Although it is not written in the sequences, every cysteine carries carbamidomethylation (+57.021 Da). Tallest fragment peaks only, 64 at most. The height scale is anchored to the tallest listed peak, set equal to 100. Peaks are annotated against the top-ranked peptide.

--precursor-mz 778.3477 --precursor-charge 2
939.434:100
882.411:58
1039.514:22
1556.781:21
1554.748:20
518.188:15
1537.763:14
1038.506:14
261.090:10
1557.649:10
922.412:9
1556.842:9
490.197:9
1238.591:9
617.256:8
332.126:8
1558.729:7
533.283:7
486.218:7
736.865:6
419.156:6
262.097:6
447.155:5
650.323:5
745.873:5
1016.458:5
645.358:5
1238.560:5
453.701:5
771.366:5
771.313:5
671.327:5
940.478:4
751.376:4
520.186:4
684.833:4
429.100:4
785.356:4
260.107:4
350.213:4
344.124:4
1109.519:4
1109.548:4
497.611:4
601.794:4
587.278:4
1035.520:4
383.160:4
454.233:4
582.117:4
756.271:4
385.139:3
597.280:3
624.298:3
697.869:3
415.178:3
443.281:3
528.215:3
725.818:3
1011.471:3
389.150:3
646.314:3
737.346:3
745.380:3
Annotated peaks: internal CV (260.107) | internal ME (261.090) | internal MEA (332.126) | a4 (419.156) | b4 (447.155) | a5 (490.197) | b5 (518.188) | y4 (597.280) | b6 (617.256) | y6 (785.356) | y7 (882.411) | y8-NH3 (922.412) | y8 (939.434) | y9 (1038.506) | y10 (1109.548) | y11 (1238.591)
ID: ADMEAVGPSTYCVR, 99%
PTMs: only the fixed ones; Chemical formula: C64H102N18O23S2; Calculated monoisotopic mass: 1554.6807 Da; Precursor error: +0.1 ppm; Cleavages seen: 7 of 13; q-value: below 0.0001

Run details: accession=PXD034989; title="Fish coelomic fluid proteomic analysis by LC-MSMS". Proteins were cut into peptides with trypsin. MS instrument: timsTOF Pro.